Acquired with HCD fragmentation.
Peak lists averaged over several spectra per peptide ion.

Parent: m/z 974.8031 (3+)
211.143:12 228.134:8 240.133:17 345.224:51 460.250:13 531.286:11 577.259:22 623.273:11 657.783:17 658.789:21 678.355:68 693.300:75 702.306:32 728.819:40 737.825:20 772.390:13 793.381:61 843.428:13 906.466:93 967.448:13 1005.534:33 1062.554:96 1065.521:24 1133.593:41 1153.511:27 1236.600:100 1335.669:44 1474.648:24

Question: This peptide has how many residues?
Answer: The peptide is 29 residues long.

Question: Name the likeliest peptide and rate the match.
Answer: APAMMAGHSLGEYSALVCAGVIDFADAVR (99%)

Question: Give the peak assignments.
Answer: int AGV 228.134, b3 240.133, y3 345.224, y4 460.250, y5 531.286, b12^2 577.259, b13^2 658.789, y6 678.355, b14-H2O^2 693.300, b14^2 702.306, b15-H2O^2 728.819, b15^2 737.825, y7 793.381, y8 906.466, b10 967.448, y9 1005.534, y10 1062.554, y11 1133.593, b12 1153.511, y12 1236.600, y13 1335.669, b15 1474.648

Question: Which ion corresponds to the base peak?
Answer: m/z 1236.600 represents y12, namely the last 12 residues (CAGVIDFADAVR), charge 1+.

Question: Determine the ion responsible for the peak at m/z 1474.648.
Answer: Ion: b15. m/z: 1474.648. Corresponds to the first 15 residues (APAMMAGHSLGEYSA), charge 1+.

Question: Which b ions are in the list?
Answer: b3, b10, b12, b13, b14 and b15.

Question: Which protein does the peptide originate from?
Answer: Malonyl CoA-acyl carrier protein transacylase (fabD, P0AAI9), residues 84 to 112.